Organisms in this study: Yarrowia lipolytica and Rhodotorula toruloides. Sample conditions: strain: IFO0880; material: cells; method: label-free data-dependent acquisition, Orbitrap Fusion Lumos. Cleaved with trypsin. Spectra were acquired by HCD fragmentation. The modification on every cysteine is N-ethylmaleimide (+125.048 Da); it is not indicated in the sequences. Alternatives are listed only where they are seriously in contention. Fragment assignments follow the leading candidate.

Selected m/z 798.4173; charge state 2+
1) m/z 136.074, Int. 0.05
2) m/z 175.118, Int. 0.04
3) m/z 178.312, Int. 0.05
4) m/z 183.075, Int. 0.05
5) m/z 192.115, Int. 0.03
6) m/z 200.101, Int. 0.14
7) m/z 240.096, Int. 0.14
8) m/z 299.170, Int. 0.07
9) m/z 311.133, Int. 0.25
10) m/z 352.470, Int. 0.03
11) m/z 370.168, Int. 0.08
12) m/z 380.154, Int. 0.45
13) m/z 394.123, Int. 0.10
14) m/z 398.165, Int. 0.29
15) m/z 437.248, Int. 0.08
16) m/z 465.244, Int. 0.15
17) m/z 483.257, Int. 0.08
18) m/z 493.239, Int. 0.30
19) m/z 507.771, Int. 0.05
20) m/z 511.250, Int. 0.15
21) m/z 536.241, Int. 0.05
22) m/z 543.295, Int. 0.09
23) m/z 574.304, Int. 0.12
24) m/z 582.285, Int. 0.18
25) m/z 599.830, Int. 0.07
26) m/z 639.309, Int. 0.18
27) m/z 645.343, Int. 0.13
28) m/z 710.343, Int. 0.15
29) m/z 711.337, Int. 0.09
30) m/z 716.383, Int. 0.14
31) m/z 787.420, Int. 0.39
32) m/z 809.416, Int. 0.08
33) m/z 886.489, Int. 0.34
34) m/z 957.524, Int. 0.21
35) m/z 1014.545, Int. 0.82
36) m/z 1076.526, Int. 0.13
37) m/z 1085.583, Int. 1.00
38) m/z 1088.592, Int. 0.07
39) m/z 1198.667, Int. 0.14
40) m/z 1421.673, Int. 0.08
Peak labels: 1085.583 (y11), 1014.545 (y10), 380.154 (b4-H2O), 787.420 (y7), 886.489 (y8), 493.239 (b5-H2O), 398.165 (b4), 311.133 (b3), 957.524 (y9), 639.309 (b7), 582.285 (b6), 710.343 (b8), 511.250 (b5), 200.101 (internal-QA), 716.383 (y6), 1198.667 (y12), 240.096 (b2), 645.343 (y5), 574.304 (y4), 543.295 (y11++), 483.257 (a5), 809.416 (b9), 437.248 (y3), 370.168 (a4), 599.830 (y12++), 299.170 (internal-AGAV), 136.074 (imm Y), 507.771 (y10++), 175.118 (y1)
Proposed peptide: [Gln->pyro-Glu]-QQASIAGAVAAAHYVR - 0.99
Mods: cyclisation to pyroglutamate on the N-terminus
Molecular formula: C70H110N22O21
Monoisotopic mass: 1594.8216 Da
Precursor mass error: -1.0 ppm
Matched intensity: 88%
Bond coverage: 13 of 15
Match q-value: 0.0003
Measured neutral mass: 1594.820 Da